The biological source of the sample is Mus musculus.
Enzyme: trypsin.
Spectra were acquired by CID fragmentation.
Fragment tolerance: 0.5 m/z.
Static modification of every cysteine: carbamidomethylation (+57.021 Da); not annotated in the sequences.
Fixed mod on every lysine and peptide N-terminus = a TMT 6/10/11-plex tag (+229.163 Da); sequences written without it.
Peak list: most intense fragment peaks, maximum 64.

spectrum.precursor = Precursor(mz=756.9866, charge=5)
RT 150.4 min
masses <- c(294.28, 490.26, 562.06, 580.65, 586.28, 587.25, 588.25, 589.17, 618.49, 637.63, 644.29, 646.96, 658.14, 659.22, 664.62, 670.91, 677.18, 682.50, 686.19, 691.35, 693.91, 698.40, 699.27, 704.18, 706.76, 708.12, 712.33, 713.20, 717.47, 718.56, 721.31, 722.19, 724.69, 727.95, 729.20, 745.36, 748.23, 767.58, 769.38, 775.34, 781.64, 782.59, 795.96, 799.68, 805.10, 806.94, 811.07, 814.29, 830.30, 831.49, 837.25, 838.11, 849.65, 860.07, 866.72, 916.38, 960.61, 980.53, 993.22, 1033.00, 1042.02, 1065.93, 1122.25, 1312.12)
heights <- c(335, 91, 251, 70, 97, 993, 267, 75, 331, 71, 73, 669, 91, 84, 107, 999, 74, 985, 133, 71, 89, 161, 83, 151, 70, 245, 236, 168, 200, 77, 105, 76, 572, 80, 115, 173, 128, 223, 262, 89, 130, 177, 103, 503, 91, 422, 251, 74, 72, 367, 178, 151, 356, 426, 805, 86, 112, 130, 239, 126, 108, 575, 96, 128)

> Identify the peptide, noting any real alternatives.
1. FGQAATMEGIGAIGGT[+79.9663]PPAFNRPAPGAEFAPNK [98%]

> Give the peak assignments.
y17 3+: 670.91
y3: 587.25
b12 2+: 682.50
y13 2+: 799.68
y21 3+: 806.94
y23 3+: 849.65
y3 2+: 294.28
y3 13C: 588.25
b3 or b9 2+: 562.06
b16-H3PO4 2+: 837.25
b5: 704.18
b5-H2O: 686.19
b24 2+: 1312.12
y2: 490.26
y4: 658.14
y6-H2O: 916.38
y22 3+: 830.30
y9 2+: 580.65

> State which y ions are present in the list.
y2, y3, y4, y9, y13, y17, y21, y22 and y23.